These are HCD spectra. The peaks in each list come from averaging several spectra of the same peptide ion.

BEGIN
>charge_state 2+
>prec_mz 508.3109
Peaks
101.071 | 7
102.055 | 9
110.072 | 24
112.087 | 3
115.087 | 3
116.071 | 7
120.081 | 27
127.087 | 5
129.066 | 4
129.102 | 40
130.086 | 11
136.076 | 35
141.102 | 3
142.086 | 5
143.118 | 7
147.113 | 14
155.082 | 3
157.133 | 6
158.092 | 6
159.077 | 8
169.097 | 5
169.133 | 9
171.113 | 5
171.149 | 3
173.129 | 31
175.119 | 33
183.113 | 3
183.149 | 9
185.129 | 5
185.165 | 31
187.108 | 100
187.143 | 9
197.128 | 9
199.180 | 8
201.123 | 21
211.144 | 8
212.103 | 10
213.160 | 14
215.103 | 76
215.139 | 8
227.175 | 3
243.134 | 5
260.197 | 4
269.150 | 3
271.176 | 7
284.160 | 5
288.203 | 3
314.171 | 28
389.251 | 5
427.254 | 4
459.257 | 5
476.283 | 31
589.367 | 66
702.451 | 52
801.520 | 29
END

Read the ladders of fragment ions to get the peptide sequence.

Precursor m/z 508.3109, charge 2+, neutral mass 1014.607 Da.

Starting from water plus a proton (19.018), the y series reads from the C-terminus:
y1 175.119: +156.101 = R
y2 288.203: +113.084 = L/I
y3 389.251: +101.048 = T
y4 476.283: +87.032 = S
y5 589.367: +113.084 = L/I
y6 702.451: +113.084 = L/I
y7 801.520: +99.069 = V
Subtracting the last y ion from MH+: 214.09 = a mass that would fit D + V

b series | from N-terminus | start H+ (1.007):
b2 215.103: +214.096 = a mass that would fit D + V
b3 314.171: +99.068 = V
b4 427.254: +113.083 = L/I

From these steps alone: <214.096>VLLSTLR. L = Leu or Ile.

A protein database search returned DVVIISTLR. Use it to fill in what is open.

214.096 Da is DV, whose residues add up to 214.095.
The peptide's calculated mass is 1014.607 Da.

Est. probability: 0.99
Ion assignments:
imm. R-NH3: 112.09
y1-NH3: 158.09
int. IS-CO: 173.13
y1: 175.12
int. IS-H2O: 183.11
int. VI-CO: 185.17
a2: 187.11
int. TL-CO: 187.14
int. TL-H2O: 197.13
int. II-CO: 199.18
int. IS: 201.12
int. VI: 213.16
b2: 215.10
int. TL: 215.14
int. II: 227.18
y2-NH3: 271.18
y2: 288.20
b3: 314.17
y3: 389.25
b4: 427.25
y4-NH3: 459.26
y4: 476.28
y5: 589.37
y6: 702.45
y7: 801.52